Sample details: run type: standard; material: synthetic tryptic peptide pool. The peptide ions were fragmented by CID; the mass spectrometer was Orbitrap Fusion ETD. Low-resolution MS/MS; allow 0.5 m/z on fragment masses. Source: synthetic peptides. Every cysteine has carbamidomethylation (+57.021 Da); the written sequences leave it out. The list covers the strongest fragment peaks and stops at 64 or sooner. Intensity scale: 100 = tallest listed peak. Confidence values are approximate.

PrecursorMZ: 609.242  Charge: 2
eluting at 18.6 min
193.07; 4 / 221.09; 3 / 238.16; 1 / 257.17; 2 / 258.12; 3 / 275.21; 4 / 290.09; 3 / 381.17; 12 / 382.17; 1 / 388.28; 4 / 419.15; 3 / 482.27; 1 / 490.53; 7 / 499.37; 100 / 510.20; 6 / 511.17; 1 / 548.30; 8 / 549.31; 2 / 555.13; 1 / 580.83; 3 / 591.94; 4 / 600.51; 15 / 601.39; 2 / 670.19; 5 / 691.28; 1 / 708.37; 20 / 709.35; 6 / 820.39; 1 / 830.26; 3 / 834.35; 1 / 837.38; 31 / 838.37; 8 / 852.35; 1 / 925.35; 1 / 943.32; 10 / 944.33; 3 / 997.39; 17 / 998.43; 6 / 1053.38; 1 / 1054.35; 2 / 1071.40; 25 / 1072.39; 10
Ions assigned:
  275.21 y_2
  388.28 y_3
  548.30 y_4
  708.37 y_5
  837.38 y_6
  419.15 y_6^2+
  997.39 y_7
  499.37 y_7^2+
  580.83 y_8^2+
  221.09 b_2
  381.17 b_3
  510.20 b_4
  670.19 b_5
  830.26 b_6
  943.32 b_7
  1071.40 b_8
  257.17 y_2-H2O
  258.12 y_2-NH3
  925.35 b_7-H2O
  1053.38 b_8-H2O
  1054.35 b_8-NH3
  193.07 a_2
  600.51 parent-H2O^2+
  382.17 b_3 13C
  511.17 b_4 13C
  549.31 y_4 13C
  709.35 y_5 13C
  838.37 y_6 13C
  944.33 b_7 13C
  998.43 y_7 13C
  1072.39 b_8 13C
Possible peptides:
1) GYCECCLQK (high, 99%)
Modifications: only the fixed ones | Theoretical neutral mass: 1216.4675 Da | Share of listed intensity explained: 93% | Cleavages seen: 8 of 8 | Observed mass: 1216.469 Da